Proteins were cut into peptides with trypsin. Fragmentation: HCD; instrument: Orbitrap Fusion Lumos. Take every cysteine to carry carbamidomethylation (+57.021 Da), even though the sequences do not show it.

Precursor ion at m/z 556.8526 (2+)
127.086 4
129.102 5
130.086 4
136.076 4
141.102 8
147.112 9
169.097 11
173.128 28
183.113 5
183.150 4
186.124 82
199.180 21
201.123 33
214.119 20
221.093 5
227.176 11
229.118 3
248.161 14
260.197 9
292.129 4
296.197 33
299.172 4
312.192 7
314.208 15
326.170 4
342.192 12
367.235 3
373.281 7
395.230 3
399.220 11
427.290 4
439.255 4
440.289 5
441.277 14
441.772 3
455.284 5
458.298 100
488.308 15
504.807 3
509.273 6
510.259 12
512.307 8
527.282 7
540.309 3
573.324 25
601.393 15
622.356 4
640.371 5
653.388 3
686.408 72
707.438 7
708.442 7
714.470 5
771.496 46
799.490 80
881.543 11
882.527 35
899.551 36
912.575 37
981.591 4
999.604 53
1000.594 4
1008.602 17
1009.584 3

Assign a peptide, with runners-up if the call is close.
ISIILDPLTK
Match confidence: 0.99
Close rivals: -

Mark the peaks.
147.112 = y1 | 248.161 = y2 | 458.298 = y4 | 573.324 = y5 | 686.408 = y6 | 799.490 = y7 | 912.575 = y8 | 999.604 = y9 | 201.123 = b2 | 314.208 = b3 | 427.290 = b4 | 129.102 = y1-H2O | 130.086 = y1-NH3 | 440.289 = y4-H2O | 441.277 = y4-NH3 | 981.591 = y9-H2O | 183.113 = b2-H2O | 296.197 = b3-H2O | 173.128 = a2 | 199.180 = II-CO internal | 227.176 = II internal | 229.118 = LD internal | 312.192 = PLT internal | 326.170 = LDP internal | 439.255 = ILDP internal | 455.284 = IILD internal
Probably co-isolated: NVQGIIDILK, charge 2, m/z 556.84; its peaks: 214.119 = b2 | 260.197 = y2 | 373.281 = y3 | 488.308 = y4 | 601.393 = y5 | 771.496 = y7 | 899.551 = y8